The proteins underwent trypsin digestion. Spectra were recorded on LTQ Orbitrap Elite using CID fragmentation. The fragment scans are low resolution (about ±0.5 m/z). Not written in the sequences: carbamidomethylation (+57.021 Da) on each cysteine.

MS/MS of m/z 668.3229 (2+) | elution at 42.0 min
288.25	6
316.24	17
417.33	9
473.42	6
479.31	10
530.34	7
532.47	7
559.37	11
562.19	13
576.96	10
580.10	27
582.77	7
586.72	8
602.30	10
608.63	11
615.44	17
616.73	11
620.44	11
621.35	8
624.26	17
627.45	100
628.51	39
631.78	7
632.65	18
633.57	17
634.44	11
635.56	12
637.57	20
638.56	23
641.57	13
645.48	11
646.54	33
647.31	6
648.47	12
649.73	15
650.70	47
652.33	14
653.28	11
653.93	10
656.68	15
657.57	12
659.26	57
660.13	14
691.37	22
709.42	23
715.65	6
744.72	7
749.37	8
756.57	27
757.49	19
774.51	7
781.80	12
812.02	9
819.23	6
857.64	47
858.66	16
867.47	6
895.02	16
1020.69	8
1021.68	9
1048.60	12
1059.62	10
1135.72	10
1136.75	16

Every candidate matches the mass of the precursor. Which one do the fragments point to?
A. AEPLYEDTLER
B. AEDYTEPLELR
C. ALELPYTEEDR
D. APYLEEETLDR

B: AEDYTEPLELR. Looking at matched b and y ions, we get 4 for A, 14 for B, 3 for C and 2 for D.

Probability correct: 0.99
Annotated peaks:
* 316.24 = b_3
* 417.33 = y_3
* 479.31 = b_4
* 530.34 = y_4
* 627.45 = y_5
* 628.51 = y_5 M+1
* 659.26 = p-H2O^2+
* 691.37 = b_6-H2O
* 709.42 = b_6
* 756.57 = y_6
* 857.64 = y_7
* 858.66 = y_7 M+1
* 1020.69 = y_8
* 1048.60 = b_9
* 1135.72 = y_9